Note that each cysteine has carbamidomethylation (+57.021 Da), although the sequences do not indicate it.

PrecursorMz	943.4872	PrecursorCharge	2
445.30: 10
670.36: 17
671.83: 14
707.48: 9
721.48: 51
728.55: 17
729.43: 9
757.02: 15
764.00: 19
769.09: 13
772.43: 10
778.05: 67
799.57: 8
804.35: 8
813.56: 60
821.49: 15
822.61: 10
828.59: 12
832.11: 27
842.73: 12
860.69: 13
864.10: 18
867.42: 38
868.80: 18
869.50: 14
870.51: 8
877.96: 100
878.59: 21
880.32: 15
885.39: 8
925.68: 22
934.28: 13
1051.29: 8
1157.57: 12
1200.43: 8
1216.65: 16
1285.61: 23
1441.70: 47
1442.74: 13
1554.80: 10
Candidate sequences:
1. VAQAGGADPDKFQGVIAEL, probability 0.90
Formula: C83H132N22O28
Calculated monoisotopic mass: 1884.9581 Da
Error: +0.9 ppm
Matched intensity: 55%
Cleavages seen: 8 of 18
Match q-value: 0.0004
Precursor neutral mass: 1884.960 Da
Order not shown by the fragments: V1-D8, P9-F12
Ions assigned: 445.30: y4, 670.36: b8, 671.83: b14++, 721.48: b15++ or y14-H2O++, 778.05: b16++, 813.56: b17++, 877.96: b18++, 934.28: precursor-H2O++, 1157.57: b12, 1216.65: y11, 1285.61: b13, 1441.70: b15, 1442.74: b15 isotope, 1554.80: b16

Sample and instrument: Source species: Homo sapiens. Experimental condition: method: Orbitrap Fusion Lumos, chymotrypsin digest, CID. Proteolysis: chymotrypsin. Fragmented by CID. Fragment tolerance: 0.5 m/z.